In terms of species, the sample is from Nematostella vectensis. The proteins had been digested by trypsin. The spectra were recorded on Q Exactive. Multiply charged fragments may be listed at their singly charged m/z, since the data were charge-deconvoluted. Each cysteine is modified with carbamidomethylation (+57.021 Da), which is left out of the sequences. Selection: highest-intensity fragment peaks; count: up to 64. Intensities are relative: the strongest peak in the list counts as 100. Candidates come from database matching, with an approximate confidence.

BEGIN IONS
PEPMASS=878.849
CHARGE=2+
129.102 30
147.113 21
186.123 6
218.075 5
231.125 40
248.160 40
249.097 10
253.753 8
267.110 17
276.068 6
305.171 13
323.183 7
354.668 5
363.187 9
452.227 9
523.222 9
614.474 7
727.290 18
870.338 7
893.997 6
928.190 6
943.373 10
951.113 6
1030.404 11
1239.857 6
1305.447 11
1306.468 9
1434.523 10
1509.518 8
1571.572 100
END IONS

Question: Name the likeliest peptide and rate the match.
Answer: GKHECDSESGFCDTK
Assignment confidence: near certain, 99%

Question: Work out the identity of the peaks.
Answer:
y1-18 129.102
y1 147.113
b2 186.123
y2 248.160
int HE-18 249.097
int HE 267.110
b3-18 305.171
b3 323.183
y3 363.187
b4 452.227
y4 523.222
b6 727.290
precursor-17^2 870.338
b8 943.373
b9 1030.404
y11 1305.447
y12 1434.523
b13 1509.518
y13 1571.572

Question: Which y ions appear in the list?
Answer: y1, y2, y3, y4, y11, y12 and y13.